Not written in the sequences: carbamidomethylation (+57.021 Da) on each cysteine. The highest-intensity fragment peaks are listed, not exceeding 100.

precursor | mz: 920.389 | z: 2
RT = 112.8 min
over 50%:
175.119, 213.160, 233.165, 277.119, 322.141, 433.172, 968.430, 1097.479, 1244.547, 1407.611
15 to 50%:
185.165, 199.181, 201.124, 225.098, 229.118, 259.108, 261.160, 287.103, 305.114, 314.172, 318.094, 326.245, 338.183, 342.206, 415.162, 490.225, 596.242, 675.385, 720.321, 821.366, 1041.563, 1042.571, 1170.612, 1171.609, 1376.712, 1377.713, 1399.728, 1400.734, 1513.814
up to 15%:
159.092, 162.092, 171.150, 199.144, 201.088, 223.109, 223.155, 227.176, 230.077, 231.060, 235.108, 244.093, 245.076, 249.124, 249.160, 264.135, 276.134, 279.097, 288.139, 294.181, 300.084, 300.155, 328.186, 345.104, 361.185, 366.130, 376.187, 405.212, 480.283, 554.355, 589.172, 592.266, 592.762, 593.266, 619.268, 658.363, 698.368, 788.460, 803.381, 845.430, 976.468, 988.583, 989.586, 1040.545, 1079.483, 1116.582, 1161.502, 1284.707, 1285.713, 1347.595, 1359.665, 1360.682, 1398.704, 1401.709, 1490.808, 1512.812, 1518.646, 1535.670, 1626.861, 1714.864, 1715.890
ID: [Acetyl]-DFQYFEFTTEEADR
Chance of being right: 0.80
Could also be: anything else, 0.20
Annotation:
175.119	y1
277.119	a2
287.103	b2-H2O
305.114	b2
361.185	y3
415.162	b3-H2O
433.172	b3
490.225	y4
596.242	b4
619.268	y5
720.321	y6
821.366	y7
968.430	y8
1097.479	y9
1244.547	y10
1407.611	y11
1518.646	y12-NH3
1535.670	y12

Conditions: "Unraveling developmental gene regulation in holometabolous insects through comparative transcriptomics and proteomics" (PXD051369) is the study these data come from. The sample was taken from Bombyx mori. Sample details: material: whole animal; time: egg, freshly laid (white); stage: egg. Digestion of the proteins employed trypsin. How were the spectra acquired? On Orbitrap Exploris 480, using HCD.